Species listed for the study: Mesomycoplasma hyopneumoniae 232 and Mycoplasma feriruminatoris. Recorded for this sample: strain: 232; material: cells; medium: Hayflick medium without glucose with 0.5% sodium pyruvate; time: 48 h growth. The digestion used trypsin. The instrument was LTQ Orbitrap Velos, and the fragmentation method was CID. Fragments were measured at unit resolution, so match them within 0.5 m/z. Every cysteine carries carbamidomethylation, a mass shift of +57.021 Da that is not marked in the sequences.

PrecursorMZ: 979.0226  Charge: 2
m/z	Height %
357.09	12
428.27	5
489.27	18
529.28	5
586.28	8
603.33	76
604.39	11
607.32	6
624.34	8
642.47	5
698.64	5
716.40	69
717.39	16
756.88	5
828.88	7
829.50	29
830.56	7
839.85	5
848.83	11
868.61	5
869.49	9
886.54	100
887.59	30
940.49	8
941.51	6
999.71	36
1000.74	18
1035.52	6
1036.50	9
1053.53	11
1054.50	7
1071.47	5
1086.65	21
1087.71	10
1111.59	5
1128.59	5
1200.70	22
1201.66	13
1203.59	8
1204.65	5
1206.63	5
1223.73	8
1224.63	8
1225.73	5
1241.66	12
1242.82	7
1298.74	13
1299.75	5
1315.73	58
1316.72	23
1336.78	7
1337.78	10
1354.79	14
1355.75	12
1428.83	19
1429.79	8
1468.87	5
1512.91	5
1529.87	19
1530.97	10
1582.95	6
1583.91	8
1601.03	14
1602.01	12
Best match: NEIATLDNSLGLINGGSLR (99%)
PTMs: none
Monoisotopic mass: 1956.0276 Da
Mass error: +1.5 ppm
Intensity explained: 90%
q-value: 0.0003
From protein: 5'-nucleotidase (ushA, Q5ZZQ6)
Protein positions: 508-526
Neutral mass: 1956.031 Da
Order taken from the database: N1-I3, G15-R19
Assigned peaks:
357.09	b3
428.27	b4
489.27	y5
529.28	b5
586.28	y6-NH3
603.33	y6
604.39	y6 13C
624.34	b6-H2O
642.47	b6
716.40	y7
717.39	y7 13C
829.50	y8
830.56	y8 13C
868.61	y9-H2O
869.49	y9-NH3
886.54	y9
887.59	y9 13C
940.49	b9-H2O
999.71	y10
1000.74	y10 13C
1053.53	b10-H2O
1071.47	b10
1086.65	y11
1087.71	y11 13C
1111.59	b11-NH3
1128.59	b11
1200.70	y12
1201.66	y12 13C
1223.73	b12-H2O
1224.63	b12-NH3
1225.73	b12-NH3 13C
1241.66	b12
1242.82	b12 13C
1298.74	y13-NH3
1299.75	y13-NH3 13C
1315.73	y13
1316.72	y13 13C
1336.78	b13-H2O
1337.78	b13-NH3
1354.79	b13
1355.75	b13 13C
1428.83	y14
1429.79	y14 13C
1468.87	b14
1512.91	y15-NH3
1529.87	y15
1530.97	y15 13C
1583.91	y16-NH3
1601.03	y16
1602.01	y16 13C